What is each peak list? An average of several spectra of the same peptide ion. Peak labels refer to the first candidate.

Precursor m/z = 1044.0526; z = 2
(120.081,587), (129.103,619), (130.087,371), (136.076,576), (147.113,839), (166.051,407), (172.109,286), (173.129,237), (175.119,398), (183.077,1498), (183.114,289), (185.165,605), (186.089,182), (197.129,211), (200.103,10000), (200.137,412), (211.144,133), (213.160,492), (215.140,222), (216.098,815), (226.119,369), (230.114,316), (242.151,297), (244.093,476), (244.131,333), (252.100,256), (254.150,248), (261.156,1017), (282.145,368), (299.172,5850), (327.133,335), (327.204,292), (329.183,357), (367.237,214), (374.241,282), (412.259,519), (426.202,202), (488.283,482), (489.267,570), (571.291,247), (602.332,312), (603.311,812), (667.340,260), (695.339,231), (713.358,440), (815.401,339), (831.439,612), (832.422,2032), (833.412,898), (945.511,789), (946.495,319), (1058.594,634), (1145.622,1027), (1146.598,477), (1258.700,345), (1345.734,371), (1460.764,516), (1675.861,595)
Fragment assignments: 147.113 is y1+ +K | 261.156 is y2+ +N | 374.241 is y3+ +I | 488.283 is y4+ +N | 603.311 is y5+ +N[Deamidated] | 832.422 is y7+ +TQ | 945.511 is y8+ +I | 1058.594 is y9+ +L | 1145.622 is y10+ +S | 1258.700 is y11+ +L | 1345.734 is y12+ +S | 1460.764 is y13+ +N[Deamidated] | 1675.861 is y15+ +NT | 200.103 is b2+ +AQ | 299.172 is b3+ +V | 412.259 is b4+ +I | 129.103 is y1-H2O+ | 130.087 is y1-NH3+ | 244.131 is y2-NH3+ | 815.401 is y7-NH3+ | 183.077 is b2-NH3+ | 282.145 is b3-NH3+ | 172.109 is a2+ | 185.165 is internal-VI-CO | 197.129 is internal-IT-H2O | 213.160 is internal-VI | 215.140 is internal-IT | 216.098 is internal-NT | 230.114 is internal-TQ | 244.093 is internal-QN[Deamidated] | 327.204 is internal-VIN | 329.183 is internal-INT | 833.412 is y7+ M+1
Proposed peptide: AQVINTN[Deamidated]SLSLITQN[Deamidated]NINK (uncertain, 60%); AQVINTN[Deamidated]SLSLITQNN[Deamidated]INK (outside chance, 30%)
Positional isomers that this scan does not fully resolve.
Protein match: Flagellin (fliC, P04949)

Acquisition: This sample is of Escherichia coli origin. Fragmentation was done with HCD.